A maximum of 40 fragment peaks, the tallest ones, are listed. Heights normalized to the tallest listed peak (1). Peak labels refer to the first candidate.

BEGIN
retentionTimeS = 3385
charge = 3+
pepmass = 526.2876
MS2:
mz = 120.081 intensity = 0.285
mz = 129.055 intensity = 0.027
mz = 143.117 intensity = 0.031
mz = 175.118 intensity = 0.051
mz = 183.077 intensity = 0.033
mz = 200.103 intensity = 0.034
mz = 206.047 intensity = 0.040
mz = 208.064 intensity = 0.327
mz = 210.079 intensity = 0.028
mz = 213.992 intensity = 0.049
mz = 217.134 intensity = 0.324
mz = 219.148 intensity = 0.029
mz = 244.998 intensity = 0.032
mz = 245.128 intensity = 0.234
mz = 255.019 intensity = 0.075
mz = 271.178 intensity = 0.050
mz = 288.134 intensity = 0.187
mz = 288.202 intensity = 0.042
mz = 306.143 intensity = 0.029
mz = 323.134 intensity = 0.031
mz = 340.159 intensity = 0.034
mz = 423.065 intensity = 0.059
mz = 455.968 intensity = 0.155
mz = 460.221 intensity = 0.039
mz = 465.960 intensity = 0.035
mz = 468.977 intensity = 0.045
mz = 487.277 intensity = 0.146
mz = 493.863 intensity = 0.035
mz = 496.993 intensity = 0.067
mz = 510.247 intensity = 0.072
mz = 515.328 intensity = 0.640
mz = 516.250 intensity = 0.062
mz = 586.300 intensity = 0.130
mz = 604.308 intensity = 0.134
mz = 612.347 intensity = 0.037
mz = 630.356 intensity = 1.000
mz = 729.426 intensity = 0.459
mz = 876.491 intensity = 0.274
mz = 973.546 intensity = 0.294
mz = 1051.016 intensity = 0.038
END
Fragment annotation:
y1 +R	175.118
y2 +L	288.202
y5 +GGI	515.328
y6 +D	630.356
y7 +V	729.426
y8 +F	876.491
y9 +P	973.546
y9(2+)	487.277
b2 +AQ	200.103
b6	604.308
y2-NH3	271.178
y6-H2O	612.347
b2-NH3	183.077
b4-H2O	340.159
b6-H2O	586.300
PF-CO internal	217.134
PF internal	245.128
GTF-H2O internal	288.134
GTF internal	306.143
immonium F	120.081
Best hit: AQGTFVPFVDGGILR
Confidence: very strong, 99%
Modified residues: none
Chemical formula: C73H113N19O20
Monoisotopic mass: 1575.8409 Da
Error: +0.0 ppm
Explained intensity: 78%
Bonds covered: 8 of 14
Protein match: Acid phosphatase type 7 (ACP7, Q6ZNF0)
Residues: 74-88
Protein's organism: Homo sapiens
Observed mass: 1575.841 Da
Order not shown by the fragments: A1-Q2, G3-V6, G11-I13

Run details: This sample is of Homo sapiens origin. Cleaved with trypsin. Method used for fragmentation: HCD.